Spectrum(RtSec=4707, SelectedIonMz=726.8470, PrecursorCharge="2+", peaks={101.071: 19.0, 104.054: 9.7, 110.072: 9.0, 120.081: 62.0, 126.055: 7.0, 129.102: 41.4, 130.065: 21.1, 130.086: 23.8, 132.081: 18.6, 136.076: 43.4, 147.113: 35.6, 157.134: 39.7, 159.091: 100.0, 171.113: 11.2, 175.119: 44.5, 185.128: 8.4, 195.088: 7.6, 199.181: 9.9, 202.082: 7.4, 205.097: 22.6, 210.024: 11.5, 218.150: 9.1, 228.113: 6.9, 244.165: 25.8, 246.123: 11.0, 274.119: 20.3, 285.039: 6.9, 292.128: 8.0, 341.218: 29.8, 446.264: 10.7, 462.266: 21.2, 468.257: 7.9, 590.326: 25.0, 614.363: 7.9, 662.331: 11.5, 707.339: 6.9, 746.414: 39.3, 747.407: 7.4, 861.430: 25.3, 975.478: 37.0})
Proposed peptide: FGSWNDGVQSTVR
Chance of being right: 99%
Precursor mass error: +0.1 ppm; Neutral mass: 1451.679 Da
Matched peaks:
y_1 +R 175.12
y_4 +STV 462.27
y_5 +Q 590.33
y_7 +GV 746.41
y_8 +D 861.43
y_9 +N 975.48
b_2 +FG 205.10
b_3 +S 292.13
b_3-H2O 274.12
imm. Q 101.07
imm. F 120.08
imm. W 159.09

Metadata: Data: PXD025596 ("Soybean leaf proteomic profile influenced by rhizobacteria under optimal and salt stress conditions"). The sample originates from Glycine max. Cleavage enzyme: trypsin. Run on Q Exactive HF.